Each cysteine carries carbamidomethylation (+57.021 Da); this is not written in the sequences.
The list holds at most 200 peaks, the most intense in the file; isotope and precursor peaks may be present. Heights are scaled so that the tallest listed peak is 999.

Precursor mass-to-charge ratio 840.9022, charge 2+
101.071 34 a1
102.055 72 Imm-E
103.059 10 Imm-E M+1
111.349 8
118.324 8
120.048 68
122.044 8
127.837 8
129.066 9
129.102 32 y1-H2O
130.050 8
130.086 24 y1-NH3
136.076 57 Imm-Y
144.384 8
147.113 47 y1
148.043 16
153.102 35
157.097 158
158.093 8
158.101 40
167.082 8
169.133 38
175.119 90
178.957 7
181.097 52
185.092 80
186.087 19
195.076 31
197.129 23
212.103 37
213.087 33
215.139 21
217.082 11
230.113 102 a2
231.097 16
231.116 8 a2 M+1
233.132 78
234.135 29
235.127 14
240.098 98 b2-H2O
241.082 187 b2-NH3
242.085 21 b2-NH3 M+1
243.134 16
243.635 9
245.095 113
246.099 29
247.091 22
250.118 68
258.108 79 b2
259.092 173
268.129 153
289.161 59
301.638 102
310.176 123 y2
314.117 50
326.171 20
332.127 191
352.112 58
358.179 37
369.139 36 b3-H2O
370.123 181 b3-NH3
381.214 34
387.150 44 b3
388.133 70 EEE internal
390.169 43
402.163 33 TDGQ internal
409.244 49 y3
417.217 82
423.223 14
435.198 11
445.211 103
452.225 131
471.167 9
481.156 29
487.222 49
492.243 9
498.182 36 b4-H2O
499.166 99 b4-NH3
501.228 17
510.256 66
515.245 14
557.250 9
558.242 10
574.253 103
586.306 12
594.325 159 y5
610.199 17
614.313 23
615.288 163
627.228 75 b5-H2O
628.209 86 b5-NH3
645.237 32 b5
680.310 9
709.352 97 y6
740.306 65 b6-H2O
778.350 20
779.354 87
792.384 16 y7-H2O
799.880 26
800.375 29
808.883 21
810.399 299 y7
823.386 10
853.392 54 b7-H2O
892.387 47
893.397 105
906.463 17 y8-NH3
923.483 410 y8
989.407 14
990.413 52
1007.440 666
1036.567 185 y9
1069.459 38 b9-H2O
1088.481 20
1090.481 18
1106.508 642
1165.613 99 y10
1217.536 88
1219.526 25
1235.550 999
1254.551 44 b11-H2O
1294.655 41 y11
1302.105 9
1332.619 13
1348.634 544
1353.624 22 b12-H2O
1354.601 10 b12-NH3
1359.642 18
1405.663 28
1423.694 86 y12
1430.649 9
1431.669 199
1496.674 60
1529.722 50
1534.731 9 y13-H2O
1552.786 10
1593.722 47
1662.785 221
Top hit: QEEEEILTDGQVYK, 99%
Modified residues: none; Chemical formula: C72H113N17O29; Precursor error: +0.5 ppm; Bonds covered: 11 of 13; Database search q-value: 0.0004; From protein: Uncharacterized protein LOC108704227 (LOC108704227, A0A8J0U4U7); Location: 135-148; Species: Xenopus laevis; Observed mass: 1679.790 Da

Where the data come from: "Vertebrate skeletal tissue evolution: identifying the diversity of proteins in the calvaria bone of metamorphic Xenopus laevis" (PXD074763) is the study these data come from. Species: Xenopus laevis. Experimental condition: material: calvaria bone (frontoparietal); time: stage NF60 (metamorphic tadpole). Proteins were proteolysed with trypsin. The mass spectrometer was Q Exactive HF-X. Charge deconvolution was applied to those fragments whose charge was readable.